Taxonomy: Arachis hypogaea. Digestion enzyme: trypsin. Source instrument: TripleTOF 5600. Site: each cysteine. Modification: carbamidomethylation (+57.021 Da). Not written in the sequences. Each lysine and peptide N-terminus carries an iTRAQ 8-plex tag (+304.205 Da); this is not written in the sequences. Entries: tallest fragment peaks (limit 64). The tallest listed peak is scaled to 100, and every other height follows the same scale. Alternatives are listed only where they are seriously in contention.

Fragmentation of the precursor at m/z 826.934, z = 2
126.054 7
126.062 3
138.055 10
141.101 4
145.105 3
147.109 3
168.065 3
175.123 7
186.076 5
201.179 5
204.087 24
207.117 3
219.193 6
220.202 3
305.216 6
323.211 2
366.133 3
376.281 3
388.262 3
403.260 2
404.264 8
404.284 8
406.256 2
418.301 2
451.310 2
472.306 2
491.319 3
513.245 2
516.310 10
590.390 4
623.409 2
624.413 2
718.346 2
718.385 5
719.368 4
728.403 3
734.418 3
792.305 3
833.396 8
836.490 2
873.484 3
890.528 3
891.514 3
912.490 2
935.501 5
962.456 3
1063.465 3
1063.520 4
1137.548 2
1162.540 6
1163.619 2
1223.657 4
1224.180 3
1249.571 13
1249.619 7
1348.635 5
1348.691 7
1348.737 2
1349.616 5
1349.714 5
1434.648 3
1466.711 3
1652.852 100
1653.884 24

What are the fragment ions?
  516.31 y4
  718.39 y6 +SD
  833.40 y7 +D
  962.46 y8 +E
  1162.54 y10 +VT
  1249.57 y11 +S
  404.28 b1 +V
  491.32 b2 +S
  590.39 b3 +V
  935.50 b6 +TED
  1137.55 b8 +SD
  376.28 a1

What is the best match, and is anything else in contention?
VSVTEDSDELVR
Assignment confidence: 0.99
Alternatives: none close

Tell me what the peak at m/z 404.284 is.
m/z 404.284, ion b1, the first residue (V), charge 1+.

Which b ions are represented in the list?
b1, b2, b3, b6 and b8.

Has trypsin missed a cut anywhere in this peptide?
No missed sites.